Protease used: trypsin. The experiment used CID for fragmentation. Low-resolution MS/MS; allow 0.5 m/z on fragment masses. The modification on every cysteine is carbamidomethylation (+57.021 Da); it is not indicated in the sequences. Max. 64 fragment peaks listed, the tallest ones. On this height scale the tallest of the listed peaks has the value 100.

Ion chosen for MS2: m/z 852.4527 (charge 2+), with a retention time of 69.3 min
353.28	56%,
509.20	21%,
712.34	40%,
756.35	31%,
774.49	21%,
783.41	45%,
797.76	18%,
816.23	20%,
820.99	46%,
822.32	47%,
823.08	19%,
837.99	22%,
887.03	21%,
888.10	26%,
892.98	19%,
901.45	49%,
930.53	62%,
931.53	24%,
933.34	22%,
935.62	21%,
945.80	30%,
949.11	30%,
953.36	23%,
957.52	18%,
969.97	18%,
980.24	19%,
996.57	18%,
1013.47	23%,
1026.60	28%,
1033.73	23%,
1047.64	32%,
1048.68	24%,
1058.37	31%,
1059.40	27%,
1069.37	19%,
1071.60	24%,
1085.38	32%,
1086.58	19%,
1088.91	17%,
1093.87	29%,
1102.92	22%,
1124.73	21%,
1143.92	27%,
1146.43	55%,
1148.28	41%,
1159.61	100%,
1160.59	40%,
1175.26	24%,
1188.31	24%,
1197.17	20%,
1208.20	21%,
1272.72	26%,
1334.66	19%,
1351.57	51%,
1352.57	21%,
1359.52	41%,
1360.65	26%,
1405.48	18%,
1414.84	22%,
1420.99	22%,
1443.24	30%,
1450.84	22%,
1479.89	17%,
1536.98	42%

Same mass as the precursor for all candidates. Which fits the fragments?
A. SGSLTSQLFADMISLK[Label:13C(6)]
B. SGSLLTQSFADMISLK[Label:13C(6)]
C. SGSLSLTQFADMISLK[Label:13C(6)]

It is C, SGSLSLTQFADMISLK[Label:13C(6)].

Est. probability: 0.99
Peak identities: y3 353.28; y6 712.34; b8-H2O 756.35; b8 774.49; y7 783.41; y8 930.53; y8 M+1 931.53; y9 1058.37; y9 M+1 1059.40; y10 1159.61; y10 M+1 1160.59; y11 1272.72; b13-NH3 1334.66; b13 1351.57; b13 M+1 1352.57; y12 1359.52; y12 M+1 1360.65